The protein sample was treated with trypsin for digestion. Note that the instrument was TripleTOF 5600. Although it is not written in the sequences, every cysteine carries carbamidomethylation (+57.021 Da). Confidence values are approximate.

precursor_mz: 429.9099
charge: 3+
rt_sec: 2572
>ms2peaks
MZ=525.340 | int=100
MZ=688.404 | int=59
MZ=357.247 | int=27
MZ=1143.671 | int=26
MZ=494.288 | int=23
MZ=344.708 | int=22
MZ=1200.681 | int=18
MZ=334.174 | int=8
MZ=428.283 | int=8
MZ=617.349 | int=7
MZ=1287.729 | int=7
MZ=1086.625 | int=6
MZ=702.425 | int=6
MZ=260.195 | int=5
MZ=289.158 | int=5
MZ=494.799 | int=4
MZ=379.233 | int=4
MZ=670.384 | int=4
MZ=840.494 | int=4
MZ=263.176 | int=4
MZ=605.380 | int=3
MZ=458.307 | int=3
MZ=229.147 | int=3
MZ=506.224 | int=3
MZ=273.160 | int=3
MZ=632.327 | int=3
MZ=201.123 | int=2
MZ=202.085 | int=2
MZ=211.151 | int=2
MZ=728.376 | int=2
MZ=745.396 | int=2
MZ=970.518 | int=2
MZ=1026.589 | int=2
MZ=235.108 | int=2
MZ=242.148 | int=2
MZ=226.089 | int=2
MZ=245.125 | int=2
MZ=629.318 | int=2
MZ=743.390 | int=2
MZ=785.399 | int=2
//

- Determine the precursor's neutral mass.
  1286.708 Da, calculated as (m/z − 1.00728) × 3.

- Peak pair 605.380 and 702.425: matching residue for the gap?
  The distance between the peaks is 97.045, which fits the residue mass of proline (P), 97.053.

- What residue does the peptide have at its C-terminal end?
  Arginine, i.e. R.

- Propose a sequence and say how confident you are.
  SGGVERPFVLAR 99%

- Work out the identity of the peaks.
  1143.67 [y10+], 494.29 [y8++], 1200.68 [y11+], 1086.63 [y9+], 702.43 [y6+], 605.38 [y5+], 458.31 [y4+], 202.09 [b3+]

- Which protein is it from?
  Neutral alpha-glucosidase AB (A0A8C7THP2), residues 586 to 597; the same sequence is also encoded elsewhere (other genes: 10).